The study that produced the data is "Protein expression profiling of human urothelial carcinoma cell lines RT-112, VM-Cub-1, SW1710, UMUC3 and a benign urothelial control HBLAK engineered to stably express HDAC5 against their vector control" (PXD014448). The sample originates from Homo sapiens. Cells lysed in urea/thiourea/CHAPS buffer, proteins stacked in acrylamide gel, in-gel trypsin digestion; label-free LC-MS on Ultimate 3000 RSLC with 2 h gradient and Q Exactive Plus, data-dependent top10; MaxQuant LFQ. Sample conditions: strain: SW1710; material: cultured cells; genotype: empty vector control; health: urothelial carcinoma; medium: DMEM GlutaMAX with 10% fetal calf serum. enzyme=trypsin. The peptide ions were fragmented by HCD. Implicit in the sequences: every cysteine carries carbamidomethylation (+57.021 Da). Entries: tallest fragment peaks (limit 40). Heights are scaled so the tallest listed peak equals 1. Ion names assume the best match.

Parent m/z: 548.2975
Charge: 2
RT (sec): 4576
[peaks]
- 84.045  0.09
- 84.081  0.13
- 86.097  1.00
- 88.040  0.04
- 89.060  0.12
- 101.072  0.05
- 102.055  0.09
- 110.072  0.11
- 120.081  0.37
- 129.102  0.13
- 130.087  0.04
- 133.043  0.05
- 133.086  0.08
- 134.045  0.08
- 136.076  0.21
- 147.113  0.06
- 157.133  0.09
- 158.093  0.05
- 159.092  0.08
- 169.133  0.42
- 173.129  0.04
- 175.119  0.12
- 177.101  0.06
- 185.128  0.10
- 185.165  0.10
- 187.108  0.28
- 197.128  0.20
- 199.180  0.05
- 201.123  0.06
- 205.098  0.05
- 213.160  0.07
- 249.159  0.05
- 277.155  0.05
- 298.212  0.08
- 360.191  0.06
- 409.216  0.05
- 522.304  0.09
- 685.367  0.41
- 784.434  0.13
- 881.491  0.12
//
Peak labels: 86.097 [Imm-L/I], 169.133 [internal VP-CO], 685.367 [y5], 120.081 [Imm-F], 187.108 [a2], 136.076 [Imm-Y], 197.128 [internal VP], 784.434 [y6], 881.491 [y7], 175.119 [y1], 522.304 [y4], 360.191 [internal PVY], 277.155 [internal YL], 409.216 [y3], 158.093 [y1-NH3], 249.159 [internal YL-CO], 88.040 [a1]
Suggested sequence: DVPVYLFSR
Confidence: secure
Calculated monoisotopic mass: 1094.5760 Da
Mass error: +4.0 ppm
Backbone bonds with an ion: 6 of 8
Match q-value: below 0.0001
From protein: Glucose 1,6-bisphosphate synthase (PGM2L1, Q6PCE3)
Protein's organism: Homo sapiens
Stretches of unproven order: D1-V2, F7-S8